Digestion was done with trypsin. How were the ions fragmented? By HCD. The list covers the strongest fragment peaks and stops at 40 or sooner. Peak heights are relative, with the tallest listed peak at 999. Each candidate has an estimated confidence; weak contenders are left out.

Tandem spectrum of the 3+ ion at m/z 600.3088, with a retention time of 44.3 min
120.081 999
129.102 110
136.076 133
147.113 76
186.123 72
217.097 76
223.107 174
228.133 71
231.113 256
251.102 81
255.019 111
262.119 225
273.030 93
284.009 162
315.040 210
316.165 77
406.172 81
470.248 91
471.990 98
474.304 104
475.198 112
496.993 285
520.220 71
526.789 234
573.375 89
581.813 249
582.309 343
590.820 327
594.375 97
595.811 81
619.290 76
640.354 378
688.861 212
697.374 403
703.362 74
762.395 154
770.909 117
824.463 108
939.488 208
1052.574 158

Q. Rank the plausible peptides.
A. [-17.0265]-QFFNVQLDTEYRKK
Confidence: high, 99%

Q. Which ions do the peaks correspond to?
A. 120.081: imm. F | 129.102: y1-H2O | 136.076: imm. Y | 147.113: y1 | 228.133: int(VQ) | 231.113: a2 | 262.119: int(FN) | 406.172: b3 | 470.248: y7²⁺ | 520.220: b4 | 526.789: y8²⁺ | 581.813: y9-H2O²⁺ | 582.309: y9-NH3²⁺ | 590.820: y9²⁺ | 594.375: y4 | 619.290: b5 | 640.354: y10²⁺ | 688.861: y11-NH3²⁺ | 697.374: y11²⁺ | 762.395: y12-NH3²⁺ | 770.909: y12²⁺ | 824.463: y6 | 939.488: y7 | 1052.574: y8